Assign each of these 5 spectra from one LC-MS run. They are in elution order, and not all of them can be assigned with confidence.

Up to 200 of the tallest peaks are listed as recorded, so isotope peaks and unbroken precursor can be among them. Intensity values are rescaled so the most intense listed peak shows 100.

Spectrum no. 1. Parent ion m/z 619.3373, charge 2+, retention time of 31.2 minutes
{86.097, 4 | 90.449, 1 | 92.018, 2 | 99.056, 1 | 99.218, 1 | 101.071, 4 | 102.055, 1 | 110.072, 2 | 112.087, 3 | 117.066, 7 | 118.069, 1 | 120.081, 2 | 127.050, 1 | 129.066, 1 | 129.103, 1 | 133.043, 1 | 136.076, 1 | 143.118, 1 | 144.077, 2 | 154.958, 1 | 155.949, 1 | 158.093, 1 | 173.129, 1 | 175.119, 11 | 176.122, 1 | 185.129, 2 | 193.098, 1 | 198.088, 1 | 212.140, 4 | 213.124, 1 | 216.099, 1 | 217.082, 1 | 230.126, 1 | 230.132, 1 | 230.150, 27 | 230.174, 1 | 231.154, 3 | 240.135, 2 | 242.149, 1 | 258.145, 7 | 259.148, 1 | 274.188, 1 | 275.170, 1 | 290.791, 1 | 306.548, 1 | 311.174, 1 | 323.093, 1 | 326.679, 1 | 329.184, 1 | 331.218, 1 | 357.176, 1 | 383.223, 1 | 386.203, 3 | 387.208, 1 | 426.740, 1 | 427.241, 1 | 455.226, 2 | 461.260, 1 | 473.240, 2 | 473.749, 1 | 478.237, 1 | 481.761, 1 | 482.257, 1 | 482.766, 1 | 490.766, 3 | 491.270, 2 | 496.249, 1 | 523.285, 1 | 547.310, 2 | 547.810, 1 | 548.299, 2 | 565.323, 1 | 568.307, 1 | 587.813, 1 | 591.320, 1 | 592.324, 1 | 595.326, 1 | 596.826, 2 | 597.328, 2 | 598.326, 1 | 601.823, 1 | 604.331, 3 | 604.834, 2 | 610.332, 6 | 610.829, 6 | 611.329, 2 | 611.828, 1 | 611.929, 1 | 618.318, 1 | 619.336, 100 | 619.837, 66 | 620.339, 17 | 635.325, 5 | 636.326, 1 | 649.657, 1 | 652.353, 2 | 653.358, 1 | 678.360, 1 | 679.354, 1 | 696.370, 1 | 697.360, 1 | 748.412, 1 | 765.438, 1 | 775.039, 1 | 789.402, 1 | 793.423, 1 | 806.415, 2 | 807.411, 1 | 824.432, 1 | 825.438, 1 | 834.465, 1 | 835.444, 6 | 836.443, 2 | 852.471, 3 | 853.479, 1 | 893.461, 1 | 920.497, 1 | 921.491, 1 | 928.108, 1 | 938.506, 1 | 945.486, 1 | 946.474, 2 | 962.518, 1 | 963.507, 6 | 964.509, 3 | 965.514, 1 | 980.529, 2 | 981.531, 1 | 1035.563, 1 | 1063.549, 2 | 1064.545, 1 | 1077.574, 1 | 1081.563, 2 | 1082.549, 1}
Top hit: [Carbamidomethyl]-SLQSISSFRR, 75%
Neutral mass: 1236.660 Da
Identified fragments: 86.097 is L/I immonium | 101.071 is Q immonium | 112.087 is R-NH3 immonium | 117.066 is a1 | 118.069 is a1 M+1 | 120.081 is F immonium | 158.093 is y1-NH3 | 175.119 is y1 | 176.122 is y1 M+1 | 198.088 is int(QS-H2O) | 216.099 is int(QS) | 230.150 is a2 | 231.154 is a2 M+1 | 240.135 is b2-H2O | 242.149 is int(LQ) | 258.145 is b2 | 259.148 is b2 M+1 | 311.174 is int(LQS-H2O) | 326.679 is y5²⁺ | 329.184 is int(LQS) | 331.218 is y2 | 383.223 is y6²⁺ | 386.203 is b3 | 387.208 is b3 M+1 | 426.740 is y7²⁺ | 427.241 is y7²⁺ M+1 | 455.226 is b4-H2O | 461.260 is y3-NH3 | 473.240 is b4 | 481.761 is y8-H2O²⁺ | 482.257 is y8-NH3²⁺ | 490.766 is y8²⁺ | 491.270 is y8²⁺ M+1 | 547.310 is y9²⁺ | 547.810 is y9²⁺ M+1 | 548.299 is y4-NH3 | 565.323 is y4 | 568.307 is b5-H2O | 610.332 is precursor-H2O²⁺ | 610.829 is precursor-H2O²⁺ M+1 | 611.329 is precursor-H2O²⁺ M+2 | 611.828 is precursor-H2O²⁺ M+3 | 619.336 is precursor²⁺ | 619.837 is precursor²⁺ M+1 | 620.339 is precursor²⁺ M+2 | 635.325 is y5-NH3 | 636.326 is y5-NH3 M+1 | 652.353 is y5 | 653.358 is y5 M+1 | 748.412 is y6-NH3 | 765.438 is y6 | 834.465 is y7-H2O | 835.444 is y7-NH3 | 836.443 is y7-NH3 M+1 | 852.471 is y7 | 853.479 is y7 M+1 | 962.518 is y8-H2O | 963.507 is y8-NH3 | 964.509 is y8-NH3 M+1 | 965.514 is y8-NH3 M+2 | 980.529 is y8 | 981.531 is y8 M+1 | 1035.563 is a9 | 1063.549 is b9 | 1064.545 is b9 M+1

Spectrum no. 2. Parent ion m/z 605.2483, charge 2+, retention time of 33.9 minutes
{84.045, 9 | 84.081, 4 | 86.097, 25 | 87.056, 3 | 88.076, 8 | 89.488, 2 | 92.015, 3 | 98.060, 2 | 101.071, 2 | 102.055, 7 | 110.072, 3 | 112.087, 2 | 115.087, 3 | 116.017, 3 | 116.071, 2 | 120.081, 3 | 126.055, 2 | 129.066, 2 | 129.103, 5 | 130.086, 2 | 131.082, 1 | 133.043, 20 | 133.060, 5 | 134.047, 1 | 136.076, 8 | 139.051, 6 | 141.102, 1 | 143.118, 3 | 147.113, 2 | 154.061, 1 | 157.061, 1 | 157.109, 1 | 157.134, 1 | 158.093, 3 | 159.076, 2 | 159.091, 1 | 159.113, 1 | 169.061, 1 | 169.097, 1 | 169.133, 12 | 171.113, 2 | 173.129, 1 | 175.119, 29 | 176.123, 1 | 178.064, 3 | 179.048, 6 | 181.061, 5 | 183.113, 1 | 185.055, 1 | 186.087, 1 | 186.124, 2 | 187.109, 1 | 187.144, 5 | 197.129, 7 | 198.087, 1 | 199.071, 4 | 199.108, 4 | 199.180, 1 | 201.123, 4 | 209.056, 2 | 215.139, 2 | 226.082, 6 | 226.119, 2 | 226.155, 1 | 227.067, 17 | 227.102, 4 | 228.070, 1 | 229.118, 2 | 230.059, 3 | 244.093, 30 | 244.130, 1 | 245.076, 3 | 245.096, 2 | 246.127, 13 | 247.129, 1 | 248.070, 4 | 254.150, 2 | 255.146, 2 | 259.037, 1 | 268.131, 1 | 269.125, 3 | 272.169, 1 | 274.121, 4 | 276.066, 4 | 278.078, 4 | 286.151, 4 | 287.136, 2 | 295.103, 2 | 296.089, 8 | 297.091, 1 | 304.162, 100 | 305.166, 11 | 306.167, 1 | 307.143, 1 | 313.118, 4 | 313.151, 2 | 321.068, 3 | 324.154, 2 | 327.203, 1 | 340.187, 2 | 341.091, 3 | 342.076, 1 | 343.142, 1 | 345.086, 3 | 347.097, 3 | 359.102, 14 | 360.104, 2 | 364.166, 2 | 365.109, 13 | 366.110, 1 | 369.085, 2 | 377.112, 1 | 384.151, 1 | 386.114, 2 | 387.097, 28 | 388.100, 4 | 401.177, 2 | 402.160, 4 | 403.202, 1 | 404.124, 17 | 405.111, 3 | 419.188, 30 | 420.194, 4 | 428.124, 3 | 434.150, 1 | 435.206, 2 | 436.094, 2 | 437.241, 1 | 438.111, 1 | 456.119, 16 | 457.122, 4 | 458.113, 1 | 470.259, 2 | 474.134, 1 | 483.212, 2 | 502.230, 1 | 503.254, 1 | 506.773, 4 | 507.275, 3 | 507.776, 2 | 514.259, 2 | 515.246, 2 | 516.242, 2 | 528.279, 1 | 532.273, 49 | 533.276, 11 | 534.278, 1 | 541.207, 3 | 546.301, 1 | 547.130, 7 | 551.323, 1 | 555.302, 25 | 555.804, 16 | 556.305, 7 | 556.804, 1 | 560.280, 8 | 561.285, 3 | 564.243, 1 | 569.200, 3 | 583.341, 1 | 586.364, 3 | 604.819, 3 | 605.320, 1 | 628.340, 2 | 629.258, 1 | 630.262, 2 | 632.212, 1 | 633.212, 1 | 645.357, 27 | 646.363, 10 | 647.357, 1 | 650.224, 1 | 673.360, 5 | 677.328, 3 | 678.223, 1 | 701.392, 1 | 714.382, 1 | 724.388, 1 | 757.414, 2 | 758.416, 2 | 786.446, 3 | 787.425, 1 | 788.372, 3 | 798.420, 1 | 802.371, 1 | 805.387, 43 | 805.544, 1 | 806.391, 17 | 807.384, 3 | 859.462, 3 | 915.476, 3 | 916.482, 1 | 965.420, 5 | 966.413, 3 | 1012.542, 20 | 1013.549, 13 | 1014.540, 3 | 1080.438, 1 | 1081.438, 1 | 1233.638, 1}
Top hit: EN[Deamidated]C[Carbamidomethyl]C[Carbamidomethyl]ILDER, 95%
Modified residues: deamidation on N2, carbamidomethylation on C3 and carbamidomethylation on C4; Chemical formula: C46H76N14O20S2; Precursor error: +1.5 ppm; Protein match: Fibrinogen gamma chain (FGG, A0A8D1JIK3); Species: Sus scrofa; Neutral mass: 1208.482 Da
Identified fragments: 84.045 is E-H2O immonium | 86.097 is L/I immonium | 102.055 is a1 | 112.087 is R-NH3 immonium | 133.043 is C(cam) immonium | 134.047 is C(cam) immonium M+1 | 157.109 is y1-H2O | 158.093 is y1-NH3 | 175.119 is y1 | 176.123 is y1 M+1 | 201.123 is int(LD-CO) | 227.067 is b2-H2O | 228.070 is b2-H2O M+1 | 229.118 is int(LD) | 245.076 is b2 | 246.127 is int(C[Carbamidomethyl]I-CO) | 247.129 is int(C[Carbamidomethyl]I-CO) M+1 | 248.070 is int(N[Deamidated]C[Carbamidomethyl]-CO) | 274.121 is int(C[Carbamidomethyl]I) | 276.066 is int(N[Deamidated]C[Carbamidomethyl]) | 286.151 is y2-H2O | 287.136 is y2-NH3 | 304.162 is y2 | 305.166 is y2 M+1 | 306.167 is y2 M+2 | 321.068 is int(C[Carbamidomethyl]C[Carbamidomethyl]) | 377.112 is a3 | 387.097 is b3-H2O | 388.100 is b3-H2O M+1 | 401.177 is y3-H2O | 402.160 is y3-NH3 | 403.202 is y6²⁺ | 405.111 is b3 | 419.188 is y3 | 420.194 is y3 M+1 | 434.150 is int(C[Carbamidomethyl]C[Carbamidomethyl]I) | 436.094 is int(N[Deamidated]C[Carbamidomethyl]C[Carbamidomethyl]) | 483.212 is y7²⁺ | 502.230 is int(C[Carbamidomethyl]ILD) | 514.259 is y4-H2O | 515.246 is y4-NH3 | 532.273 is y4 | 533.276 is y4 M+1 | 534.278 is y4 M+2 | 547.130 is b4-H2O | 645.357 is y5 | 646.363 is y5 M+1 | 650.224 is a5 | 678.223 is b5 | 805.387 is y6 | 806.391 is y6 M+1 | 965.420 is y7 | 1080.438 is y8 | 1081.438 is y8 M+1

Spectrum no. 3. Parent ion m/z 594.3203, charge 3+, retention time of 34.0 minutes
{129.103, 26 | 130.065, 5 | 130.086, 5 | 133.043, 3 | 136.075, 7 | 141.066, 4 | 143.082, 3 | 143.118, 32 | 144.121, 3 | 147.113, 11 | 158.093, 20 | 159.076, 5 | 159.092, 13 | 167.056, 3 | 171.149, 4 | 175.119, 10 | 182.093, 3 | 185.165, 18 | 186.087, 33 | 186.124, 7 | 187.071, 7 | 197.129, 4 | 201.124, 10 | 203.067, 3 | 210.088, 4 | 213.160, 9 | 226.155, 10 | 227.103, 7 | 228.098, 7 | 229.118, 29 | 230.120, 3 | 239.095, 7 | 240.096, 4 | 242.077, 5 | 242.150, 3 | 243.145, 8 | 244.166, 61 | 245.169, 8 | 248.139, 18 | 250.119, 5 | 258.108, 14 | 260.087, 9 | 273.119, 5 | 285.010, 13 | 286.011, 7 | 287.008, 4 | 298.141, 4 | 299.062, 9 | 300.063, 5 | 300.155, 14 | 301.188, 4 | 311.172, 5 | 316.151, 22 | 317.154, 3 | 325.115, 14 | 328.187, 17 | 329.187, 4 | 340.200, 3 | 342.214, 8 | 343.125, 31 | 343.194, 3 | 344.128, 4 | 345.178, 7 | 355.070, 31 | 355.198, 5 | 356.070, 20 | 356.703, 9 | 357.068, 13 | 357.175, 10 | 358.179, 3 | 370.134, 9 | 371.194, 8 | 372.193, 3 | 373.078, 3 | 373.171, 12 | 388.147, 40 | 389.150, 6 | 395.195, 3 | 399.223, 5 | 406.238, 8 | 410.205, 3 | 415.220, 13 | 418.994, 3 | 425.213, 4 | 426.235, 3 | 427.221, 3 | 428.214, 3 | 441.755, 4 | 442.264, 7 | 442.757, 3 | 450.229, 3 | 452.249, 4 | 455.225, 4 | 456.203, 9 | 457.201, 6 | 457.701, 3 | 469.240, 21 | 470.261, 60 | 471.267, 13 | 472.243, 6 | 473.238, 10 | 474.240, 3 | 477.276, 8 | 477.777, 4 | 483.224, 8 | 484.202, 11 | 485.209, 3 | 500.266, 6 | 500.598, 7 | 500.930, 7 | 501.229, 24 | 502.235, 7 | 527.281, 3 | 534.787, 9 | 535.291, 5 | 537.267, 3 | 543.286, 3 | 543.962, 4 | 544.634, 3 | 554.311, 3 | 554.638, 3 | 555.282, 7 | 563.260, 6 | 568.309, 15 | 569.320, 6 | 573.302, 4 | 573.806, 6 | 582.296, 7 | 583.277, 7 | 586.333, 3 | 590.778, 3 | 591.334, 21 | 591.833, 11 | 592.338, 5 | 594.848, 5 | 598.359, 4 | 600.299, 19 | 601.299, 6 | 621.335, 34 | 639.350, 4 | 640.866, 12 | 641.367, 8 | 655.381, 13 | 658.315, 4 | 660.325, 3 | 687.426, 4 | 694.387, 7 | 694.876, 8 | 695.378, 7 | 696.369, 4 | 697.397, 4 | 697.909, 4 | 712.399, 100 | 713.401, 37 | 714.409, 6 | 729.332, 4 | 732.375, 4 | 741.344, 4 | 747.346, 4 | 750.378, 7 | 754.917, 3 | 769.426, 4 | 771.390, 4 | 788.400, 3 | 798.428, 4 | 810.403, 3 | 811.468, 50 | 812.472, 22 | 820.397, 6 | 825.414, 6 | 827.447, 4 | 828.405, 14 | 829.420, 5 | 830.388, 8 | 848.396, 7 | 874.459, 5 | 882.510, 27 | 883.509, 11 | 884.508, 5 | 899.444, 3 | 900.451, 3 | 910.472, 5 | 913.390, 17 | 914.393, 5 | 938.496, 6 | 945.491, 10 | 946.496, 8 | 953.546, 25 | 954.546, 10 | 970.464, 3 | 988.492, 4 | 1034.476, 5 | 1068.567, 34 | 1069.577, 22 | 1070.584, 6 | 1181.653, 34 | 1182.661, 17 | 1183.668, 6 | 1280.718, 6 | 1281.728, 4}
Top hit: [Carbamidomethyl]-AGSDLVLDAAVGGKPEPK, 55%
Neutral mass: 1779.939 Da
Identified fragments: 129.103 is y1-H2O | 130.086 is y1-NH3 | 143.082 is int(AA) | 147.113 is y1 | 158.093 is a2 | 159.076 is int(DA-CO) | 185.165 is int(LV-CO) | 186.087 is b2 | 186.124 is int(GK) | 187.071 is int(DA) | 201.124 is int(DL-CO) | 203.067 is int(SD) | 213.160 is int(LV) | 226.155 is y2-H2O | 227.103 is int(PE) | 229.118 is int(DL) | 230.120 is int(DL) M+1 | 242.077 is int(GSD-H2O) | 242.150 is int(AAV) | 243.145 is int(GGK) | 244.166 is y2 | 245.169 is y2 M+1 | 258.108 is int(DAA) | 260.087 is int(GSD) | 273.119 is b3 | 298.141 is int(SDL-H2O) | 300.155 is int(LDA) | 316.151 is int(SDL) | 317.154 is int(SDL) M+1 | 328.187 is y6²⁺ | 340.200 is int(GGKP) | 342.214 is int(VGGK) | 355.198 is y3-H2O | 356.703 is y7²⁺ | 357.175 is int(DAAV) | 358.179 is int(DAAV) M+1 | 370.134 is b4-H2O | 371.194 is int(LDAA) | 372.193 is int(LDAA) M+1 | 373.171 is int(GSDL) | 388.147 is b4 | 389.150 is b4 M+1 | 399.223 is int(VLDA) | 406.238 is y8²⁺ | 415.220 is int(SDLV) | 441.755 is y9²⁺ | 452.249 is y4-H2O | 470.261 is y4 | 471.267 is y4 M+1 | 473.238 is a5 | 474.240 is a5 M+1 | 477.276 is y10²⁺ | 477.777 is y10²⁺ M+1 | 483.224 is b5-H2O | 501.229 is b5 | 502.235 is b5 M+1 | 534.787 is y11²⁺ | 535.291 is y11²⁺ M+1 | 582.296 is b6-H2O | 591.334 is y12²⁺ | 591.833 is y12²⁺ M+1 | 592.338 is y12²⁺ M+2 | 598.359 is y5 | 600.299 is b6 | 601.299 is b6 M+1 | 640.866 is y13²⁺ | 641.367 is y13²⁺ M+1 | 655.381 is y6 | 694.387 is y7-H2O | 696.369 is b15-NH3²⁺ | 712.399 is y7 | 713.401 is y7 M+1 | 714.409 is y7 M+2 | 754.917 is y15²⁺ | 798.428 is y16²⁺ | 810.403 is b8-H2O | 811.468 is y8 | 812.472 is y8 M+1 | 828.405 is b8 | 882.510 is y9 | 883.509 is y9 M+1 | 884.508 is y9 M+2 | 899.444 is b9 | 900.451 is b9 M+1 | 953.546 is y10 | 954.546 is y10 M+1 | 1068.567 is y11 | 1069.577 is y11 M+1 | 1070.584 is y11 M+2 | 1181.653 is y12 | 1182.661 is y12 M+1 | 1183.668 is y12 M+2 | 1280.718 is y13 | 1281.728 is y13 M+1

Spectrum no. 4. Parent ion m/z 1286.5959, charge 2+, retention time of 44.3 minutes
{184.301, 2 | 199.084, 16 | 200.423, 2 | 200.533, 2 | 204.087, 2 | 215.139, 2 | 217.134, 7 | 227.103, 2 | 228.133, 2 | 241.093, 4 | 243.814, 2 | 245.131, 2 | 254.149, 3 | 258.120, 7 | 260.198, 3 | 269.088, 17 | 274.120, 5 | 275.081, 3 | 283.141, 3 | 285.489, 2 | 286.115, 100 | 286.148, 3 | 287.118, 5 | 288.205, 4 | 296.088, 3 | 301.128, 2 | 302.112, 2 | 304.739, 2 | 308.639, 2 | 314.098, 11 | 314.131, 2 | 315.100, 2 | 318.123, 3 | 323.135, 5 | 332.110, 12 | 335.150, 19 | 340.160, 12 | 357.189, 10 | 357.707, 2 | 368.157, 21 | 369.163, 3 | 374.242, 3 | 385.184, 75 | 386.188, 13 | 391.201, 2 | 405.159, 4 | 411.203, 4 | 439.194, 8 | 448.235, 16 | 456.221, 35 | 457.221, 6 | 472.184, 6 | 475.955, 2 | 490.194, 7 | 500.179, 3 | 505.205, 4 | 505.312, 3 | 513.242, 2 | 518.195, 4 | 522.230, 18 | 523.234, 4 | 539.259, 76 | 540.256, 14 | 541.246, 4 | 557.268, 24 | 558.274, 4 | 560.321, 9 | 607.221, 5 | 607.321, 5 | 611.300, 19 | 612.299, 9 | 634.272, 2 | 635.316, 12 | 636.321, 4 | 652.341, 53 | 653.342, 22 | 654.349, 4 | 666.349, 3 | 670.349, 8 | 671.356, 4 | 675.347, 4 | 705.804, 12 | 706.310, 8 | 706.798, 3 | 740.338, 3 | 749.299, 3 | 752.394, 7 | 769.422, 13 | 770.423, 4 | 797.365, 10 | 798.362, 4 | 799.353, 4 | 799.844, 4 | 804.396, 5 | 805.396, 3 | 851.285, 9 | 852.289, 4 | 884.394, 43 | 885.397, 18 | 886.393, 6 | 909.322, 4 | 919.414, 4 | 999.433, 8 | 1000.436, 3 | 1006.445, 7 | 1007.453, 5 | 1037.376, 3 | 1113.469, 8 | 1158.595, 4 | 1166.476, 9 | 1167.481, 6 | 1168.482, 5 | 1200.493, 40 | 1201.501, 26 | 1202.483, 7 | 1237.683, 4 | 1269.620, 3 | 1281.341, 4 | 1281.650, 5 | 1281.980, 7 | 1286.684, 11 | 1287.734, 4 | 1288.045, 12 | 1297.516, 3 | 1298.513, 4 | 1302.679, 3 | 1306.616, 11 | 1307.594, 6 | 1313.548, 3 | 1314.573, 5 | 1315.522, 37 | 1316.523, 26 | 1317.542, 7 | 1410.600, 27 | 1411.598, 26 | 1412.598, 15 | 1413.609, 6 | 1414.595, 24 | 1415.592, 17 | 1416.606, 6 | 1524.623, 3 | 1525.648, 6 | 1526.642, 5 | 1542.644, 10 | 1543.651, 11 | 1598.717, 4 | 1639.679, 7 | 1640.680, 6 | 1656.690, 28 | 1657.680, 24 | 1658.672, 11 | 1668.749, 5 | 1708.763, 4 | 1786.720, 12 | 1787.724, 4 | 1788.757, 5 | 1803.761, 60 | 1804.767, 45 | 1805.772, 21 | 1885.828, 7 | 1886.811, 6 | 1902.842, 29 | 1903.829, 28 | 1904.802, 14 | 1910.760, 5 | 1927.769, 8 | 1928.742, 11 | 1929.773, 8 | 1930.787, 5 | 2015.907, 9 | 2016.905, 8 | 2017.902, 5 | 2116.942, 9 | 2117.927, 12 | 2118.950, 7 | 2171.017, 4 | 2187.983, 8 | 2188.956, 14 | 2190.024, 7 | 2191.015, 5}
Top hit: [Carbamidomethyl]-NNVATLVFNQVDSNDSGEYIC[Carbamidomethyl]R, 70%
Neutral mass: 2571.177 Da
Identified fragments: 215.139 is int(TL) | 228.133 is int(QV) | 258.120 is a2 | 269.088 is b2-NH3 | 274.120 is int(IC[Carbamidomethyl]) | 286.115 is b2 | 287.118 is b2 M+1 | 318.123 is y2-NH3 | 335.150 is y2 | 357.189 is a3 | 368.157 is b3-NH3 | 369.163 is b3-NH3 M+1 | 385.184 is b3 | 386.188 is b3 M+1 | 439.194 is b4-NH3 | 448.235 is y3 | 456.221 is b4 | 457.221 is b4 M+1 | 539.259 is b5-H2O | 557.268 is b5 | 558.274 is b5 M+1 | 611.300 is y4 | 612.299 is y4 M+1 | 652.341 is b6-H2O | 653.342 is b6-H2O M+1 | 654.349 is b6-H2O M+2 | 670.349 is b6 | 671.356 is b6 M+1 | 740.338 is y5 | 752.394 is b7-NH3 | 769.422 is b7 | 770.423 is b7 M+1 | 797.365 is y6 | 798.362 is y6 M+1 | 884.394 is y7 | 885.397 is y7 M+1 | 886.393 is y7 M+2 | 999.433 is y8 | 1000.436 is y8 M+1 | 1113.469 is y9 | 1158.595 is b10 | 1200.493 is y10 | 1201.501 is y10 M+1 | 1297.516 is y11-H2O | 1298.513 is y11-NH3 | 1315.522 is y11 | 1316.523 is y11 M+1 | 1414.595 is y12 | 1415.592 is y12 M+1 | 1416.606 is y12 M+2 | 1524.623 is y13-H2O | 1525.648 is y13-NH3 | 1526.642 is y13-NH3 M+1 | 1542.644 is y13 | 1543.651 is y13 M+1 | 1639.679 is y14-NH3 | 1640.680 is y14-NH3 M+1 | 1656.690 is y14 | 1657.680 is y14 M+1 | 1658.672 is y14 M+2 | 1786.720 is y15-NH3 | 1787.724 is y15-NH3 M+1 | 1803.761 is y15 | 1804.767 is y15 M+1 | 1805.772 is y15 M+2 | 1885.828 is y16-NH3 | 1902.842 is y16 | 1903.829 is y16 M+1 | 2015.907 is y17 | 2016.905 is y17 M+1 | 2017.902 is y17 M+2 | 2116.942 is y18 | 2187.983 is y19

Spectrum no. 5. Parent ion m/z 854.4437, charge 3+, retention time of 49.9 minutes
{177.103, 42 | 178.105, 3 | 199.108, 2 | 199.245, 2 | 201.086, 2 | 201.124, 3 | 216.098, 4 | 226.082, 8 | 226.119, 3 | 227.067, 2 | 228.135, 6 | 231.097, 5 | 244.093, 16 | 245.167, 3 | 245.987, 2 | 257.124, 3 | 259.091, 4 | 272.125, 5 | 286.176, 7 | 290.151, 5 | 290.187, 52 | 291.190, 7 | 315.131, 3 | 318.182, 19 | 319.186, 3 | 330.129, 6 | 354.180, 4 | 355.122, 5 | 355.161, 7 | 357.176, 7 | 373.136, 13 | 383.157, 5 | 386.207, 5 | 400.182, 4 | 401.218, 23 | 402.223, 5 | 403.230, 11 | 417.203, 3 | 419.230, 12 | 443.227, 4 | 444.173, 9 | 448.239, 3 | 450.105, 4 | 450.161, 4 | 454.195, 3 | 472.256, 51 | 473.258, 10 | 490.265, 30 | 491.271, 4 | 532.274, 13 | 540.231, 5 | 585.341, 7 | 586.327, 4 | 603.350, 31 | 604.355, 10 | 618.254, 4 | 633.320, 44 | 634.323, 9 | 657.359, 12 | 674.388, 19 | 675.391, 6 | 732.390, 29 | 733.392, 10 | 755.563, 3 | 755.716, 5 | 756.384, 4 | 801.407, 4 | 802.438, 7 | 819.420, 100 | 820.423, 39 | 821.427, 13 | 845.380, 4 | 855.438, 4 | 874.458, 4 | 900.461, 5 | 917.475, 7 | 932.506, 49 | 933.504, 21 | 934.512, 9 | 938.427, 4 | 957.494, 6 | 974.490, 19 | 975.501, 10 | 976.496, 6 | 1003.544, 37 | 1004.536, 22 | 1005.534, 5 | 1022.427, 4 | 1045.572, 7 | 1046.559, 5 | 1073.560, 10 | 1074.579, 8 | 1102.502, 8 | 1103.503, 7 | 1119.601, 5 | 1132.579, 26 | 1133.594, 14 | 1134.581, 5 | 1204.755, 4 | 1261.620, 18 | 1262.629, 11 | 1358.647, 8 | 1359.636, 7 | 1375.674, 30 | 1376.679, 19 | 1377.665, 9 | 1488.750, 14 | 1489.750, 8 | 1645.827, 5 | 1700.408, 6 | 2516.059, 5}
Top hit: [Carbamidomethyl]-FLTALAQDGVINEEAISVTELDR, 70%
Neutral mass: 2560.309 Da
Identified fragments: 177.103 is a1 | 178.105 is a1 M+1 | 201.086 is int(EA) | 201.124 is int(IS) | 216.098 is int(QD-CO) | 228.135 is int(IN) | 231.097 is int(TE) | 244.093 is int(QD) | 259.091 is int(EE) | 272.125 is int(DGV) | 286.176 is int(LTA) | 290.151 is y2 | 290.187 is a2 | 291.190 is a2 M+1 | 315.131 is int(AQD) | 318.182 is b2 | 319.186 is b2 M+1 | 330.129 is int(EEA) | 355.122 is int(NEE-H2O) | 357.176 is int(INE) | 373.136 is int(NEE) | 386.207 is y3-NH3 | 400.182 is int(QDGV) | 401.218 is b3-H2O | 402.223 is b3-H2O M+1 | 403.230 is y3 | 419.230 is b3 | 444.173 is int(NEEA) | 472.256 is b4-H2O | 473.258 is b4-H2O M+1 | 490.265 is b4 | 491.271 is b4 M+1 | 532.274 is y4 | 585.341 is b5-H2O | 603.350 is b5 | 604.355 is b5 M+1 | 633.320 is y5 | 634.323 is y5 M+1 | 674.388 is b6 | 675.391 is b6 M+1 | 732.390 is y6 | 733.392 is y6 M+1 | 801.407 is y7-H2O | 802.438 is b7 | 819.420 is y7 | 820.423 is y7 M+1 | 821.427 is y7 M+2 | 900.461 is b8-NH3 | 917.475 is b8 | 932.506 is y8 | 933.504 is y8 M+1 | 934.512 is y8 M+2 | 974.490 is b9 | 975.501 is b9 M+1 | 976.496 is b9 M+2 | 1003.544 is y9 | 1045.572 is a10 | 1073.560 is b10 | 1132.579 is y10 | 1261.620 is y11 | 1262.629 is y11 M+1 | 1358.647 is y12-NH3 | 1375.674 is y12 | 1376.679 is y12 M+1 | 1488.750 is y13 | 1489.750 is y13 M+1

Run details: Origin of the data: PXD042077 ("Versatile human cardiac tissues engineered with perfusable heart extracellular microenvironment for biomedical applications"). Organism: Sus scrofa domesticus. Experimental condition: material: decellularized heart extracellular matrix hydrogel. Enzymatic digestion was performed using trypsin. Acquisition: HCD on Q Exactive HF.